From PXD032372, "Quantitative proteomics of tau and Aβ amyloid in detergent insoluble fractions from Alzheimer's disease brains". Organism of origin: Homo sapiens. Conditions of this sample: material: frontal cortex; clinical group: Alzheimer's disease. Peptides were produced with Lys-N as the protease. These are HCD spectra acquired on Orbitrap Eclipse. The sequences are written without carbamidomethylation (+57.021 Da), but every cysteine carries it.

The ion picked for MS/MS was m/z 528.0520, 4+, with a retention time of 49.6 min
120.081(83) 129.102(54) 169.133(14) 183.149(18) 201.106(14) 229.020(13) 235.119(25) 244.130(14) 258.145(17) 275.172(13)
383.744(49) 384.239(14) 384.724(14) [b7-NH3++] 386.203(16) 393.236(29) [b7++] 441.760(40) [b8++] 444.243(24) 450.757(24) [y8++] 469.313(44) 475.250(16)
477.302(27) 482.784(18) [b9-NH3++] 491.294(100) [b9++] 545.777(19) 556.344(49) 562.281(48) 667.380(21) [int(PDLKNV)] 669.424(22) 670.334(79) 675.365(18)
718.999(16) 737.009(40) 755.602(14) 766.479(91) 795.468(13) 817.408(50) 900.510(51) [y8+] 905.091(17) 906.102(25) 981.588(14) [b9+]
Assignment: KSRLQTAPVPMPDLKNVKS
Estimated confidence: 60%
Alternatives: something unlisted - 40%
Measured neutral mass: 2108.179 Da
Further peaks fit a co-eluting peptide: KESVPEFPLSPPKK (3+), giving b2+ 258.145, b4+ 444.243, y4+ 469.313, y5+ 556.344, y6+ 669.424, b6+ 670.334, y7+ 766.479, b7+ 817.408